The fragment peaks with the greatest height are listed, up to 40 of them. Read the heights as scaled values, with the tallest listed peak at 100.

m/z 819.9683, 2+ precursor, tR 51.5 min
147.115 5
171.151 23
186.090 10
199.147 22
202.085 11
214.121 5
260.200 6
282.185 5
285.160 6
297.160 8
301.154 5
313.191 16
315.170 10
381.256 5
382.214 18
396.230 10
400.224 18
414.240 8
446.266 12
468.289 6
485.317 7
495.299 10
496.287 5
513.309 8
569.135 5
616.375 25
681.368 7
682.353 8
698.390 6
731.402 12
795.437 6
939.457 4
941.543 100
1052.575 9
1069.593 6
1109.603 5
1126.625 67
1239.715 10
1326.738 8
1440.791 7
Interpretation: VVNSLGQPIDGLGEIK
Confidence: firm
PTMs: none | Elemental formula: C72H123N19O24 | Theoretical neutral mass: 1637.8988 Da | Bond coverage: 11 of 15 | Observed mass: 1637.922 Da | Order taken from the database: P8-I9, G11-L12, G13-E14
Marked peaks: 147.115: y1, 171.151: a2, 186.090: GQ internal, 199.147: b2, 202.085: NS internal, 214.121: VN internal, 260.200: y2, 297.160: NSL-H2O internal, 301.154: VNS internal, 313.191: b3, 315.170: NSL internal, 382.214: b4-H2O, 396.230: LGQP internal, 400.224: b4, 414.240: VNSL internal, 446.266: y4, 485.317: a5, 495.299: b5-H2O, 496.287: b5-NH3, 513.309: b5, 616.375: y6, 681.368: b7-NH3, 698.390: b7, 731.402: y7, 941.543: y9, 1052.575: y10-NH3, 1069.593: y10, 1109.603: y11-NH3, 1126.625: y11, 1239.715: y12, 1326.738: y13, 1440.791: y14

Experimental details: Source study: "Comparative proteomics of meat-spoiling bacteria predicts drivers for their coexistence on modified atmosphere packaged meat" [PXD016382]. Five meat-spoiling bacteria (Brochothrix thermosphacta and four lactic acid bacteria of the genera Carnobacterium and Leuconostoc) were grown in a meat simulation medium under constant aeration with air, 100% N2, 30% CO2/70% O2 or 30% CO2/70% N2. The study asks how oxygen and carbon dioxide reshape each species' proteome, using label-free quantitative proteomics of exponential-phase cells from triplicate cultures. Sample details: material: bacterial cells; medium: meat simulation medium; time: exponential growth phase. Digestion: trypsin. Measured on Q Exactive HF-X (HCD).